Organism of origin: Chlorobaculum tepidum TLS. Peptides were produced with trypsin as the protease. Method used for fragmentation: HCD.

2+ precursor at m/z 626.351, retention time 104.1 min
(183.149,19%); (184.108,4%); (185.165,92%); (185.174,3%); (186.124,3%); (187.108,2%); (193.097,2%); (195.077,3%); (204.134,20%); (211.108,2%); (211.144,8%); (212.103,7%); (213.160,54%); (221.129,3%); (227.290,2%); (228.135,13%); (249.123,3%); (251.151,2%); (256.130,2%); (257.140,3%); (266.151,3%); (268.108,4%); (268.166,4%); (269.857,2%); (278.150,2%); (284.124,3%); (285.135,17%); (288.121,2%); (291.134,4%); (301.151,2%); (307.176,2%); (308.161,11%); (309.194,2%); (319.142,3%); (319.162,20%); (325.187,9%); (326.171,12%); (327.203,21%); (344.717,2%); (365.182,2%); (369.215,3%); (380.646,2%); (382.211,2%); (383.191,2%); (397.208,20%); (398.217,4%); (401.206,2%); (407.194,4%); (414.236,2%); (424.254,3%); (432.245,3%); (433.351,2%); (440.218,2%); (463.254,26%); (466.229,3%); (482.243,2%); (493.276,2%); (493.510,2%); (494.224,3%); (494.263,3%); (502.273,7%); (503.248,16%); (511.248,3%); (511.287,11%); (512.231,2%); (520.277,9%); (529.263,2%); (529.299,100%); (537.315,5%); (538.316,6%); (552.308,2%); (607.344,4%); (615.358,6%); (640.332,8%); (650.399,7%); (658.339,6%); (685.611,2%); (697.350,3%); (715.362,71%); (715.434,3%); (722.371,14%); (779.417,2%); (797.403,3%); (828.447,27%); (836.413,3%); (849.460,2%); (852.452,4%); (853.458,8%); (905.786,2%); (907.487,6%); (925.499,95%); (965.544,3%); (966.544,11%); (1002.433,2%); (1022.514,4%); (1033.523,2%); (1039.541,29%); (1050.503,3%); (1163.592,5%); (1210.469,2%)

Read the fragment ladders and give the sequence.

The precursor appears at m/z 626.351 with charge 2+; its neutral mass is 1250.687 Da.

The y ladder begins at 19.018 (water plus a proton) and is read from the C-terminus:
y2 204.134: +185.116 = possibly G + K
y3 319.162: +115.028 = D
y4 432.245: +113.083 = L/I
y5 529.299: +97.054 = P
y6 658.339: +129.040 = E
y7 715.362: +57.023 = G
y8 828.447: +113.085 = L/I
y9 925.499: +97.052 = P
y10 1039.541: +114.042 = N
From the final y ion to the full peptide (MH+): 212.15 = possibly L/I + V

The b series goes from the N-terminus, and its starting value is a proton (1.007):
b2 213.160: +212.153 = possibly L/I + V
b3 327.203: +114.043 = N
b4 424.254: +97.051 = P

These steps get as far as [212.153 Da]NPLGEPLD[185.116 Da], leaving the gaps open. Any L could be I.

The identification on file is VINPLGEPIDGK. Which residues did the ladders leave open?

212.153: VI, 212.152 by calculation
185.116: GK, 185.116 by calculation
Whole peptide: calculated 1250.687 Da, measured 1250.687.

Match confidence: very high, 99%
Fragment annotation:
y2	204.134
y3	319.162
y4	432.245
y5	529.299
y6	658.339
y7	715.362
y8	828.447
y9	925.499
y9++	463.254
y10	1039.541
y10++	520.277
b2	213.160
b3	327.203
b4	424.254
y2-H2O	186.124
y2-NH3	187.108
y3-H2O	301.151
y4-H2O	414.236
y5-H2O	511.287
y6-H2O	640.332
y7-H2O	697.350
y9-H2O	907.487
y10-NH3	1022.514
b3-H2O	309.194
a2	185.165
internal PL-CO	183.149
internal NP-CO	184.108
internal PL	211.144
internal NP	212.103
internal IN	228.135
internal PLG	268.166
internal GEP	284.124
internal INP	325.187
internal PID	326.171
internal NPLG	382.211
internal PIDG	383.191
internal PLGE	397.208
internal PLGEP	494.263
internal PLGEPI	607.344